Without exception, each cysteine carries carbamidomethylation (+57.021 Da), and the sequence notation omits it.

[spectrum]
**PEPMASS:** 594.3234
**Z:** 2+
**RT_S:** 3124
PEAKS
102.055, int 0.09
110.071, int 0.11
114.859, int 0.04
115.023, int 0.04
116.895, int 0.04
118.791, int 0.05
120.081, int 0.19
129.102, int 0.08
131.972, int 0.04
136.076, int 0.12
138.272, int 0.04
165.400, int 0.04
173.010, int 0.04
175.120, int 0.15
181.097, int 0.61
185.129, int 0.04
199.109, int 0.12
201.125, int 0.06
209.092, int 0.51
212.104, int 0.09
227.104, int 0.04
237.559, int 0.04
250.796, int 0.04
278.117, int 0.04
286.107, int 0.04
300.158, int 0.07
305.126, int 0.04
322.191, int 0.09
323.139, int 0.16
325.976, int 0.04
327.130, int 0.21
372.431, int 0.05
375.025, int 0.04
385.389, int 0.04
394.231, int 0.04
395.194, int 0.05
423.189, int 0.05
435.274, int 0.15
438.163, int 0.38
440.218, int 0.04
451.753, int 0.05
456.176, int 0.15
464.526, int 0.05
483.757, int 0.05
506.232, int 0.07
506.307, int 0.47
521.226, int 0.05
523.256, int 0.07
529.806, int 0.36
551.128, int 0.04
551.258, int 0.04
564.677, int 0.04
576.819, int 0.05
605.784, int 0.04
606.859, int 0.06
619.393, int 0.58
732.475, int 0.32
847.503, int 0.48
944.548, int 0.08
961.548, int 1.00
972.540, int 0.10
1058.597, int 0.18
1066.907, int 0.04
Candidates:
1) [+42.0106]-SPNDLLALFR - near certain, 99%
Mods: acetylation on the N-terminus; Theoretical neutral mass: 1186.6346 Da; Error: -2.0 ppm; Share of listed intensity explained: 68%; Bonds covered: 9 of 9; Source protein: Peroxidasin homolog (PXDN, Q92626); Location: 653-662; Protein's organism: Homo sapiens; Observed mass: 1186.632 Da; Residues the ladder does not order: none
Labelled peaks:
| m/z | ion |
|---|---|
| 961.548 | y8 |
| 619.393 | y5 |
| 209.092 | b2-H2O |
| 847.503 | y7 |
| 506.307 | y4 |
| 438.163 | b4-H2O |
| 529.806 | y9 2+ |
| 732.475 | y6 |
| 327.130 | int(PND) |
| 120.081 | F immonium |
| 1058.597 | y9 |
| 323.139 | b3-H2O |
| 175.120 | y1 |
| 456.176 | b4 |
| 435.274 | y3 |
| 199.109 | a2 |
| 212.104 | int(PN) |
| 102.055 | a1 |
| 322.191 | y2 |
| 227.104 | b2 |
| 185.129 | int(LA) |
| 440.218 | int(PNDL) |

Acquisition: Organism(s): Homo sapiens. Enzyme: trypsin. Fragment ions were generated by HCD.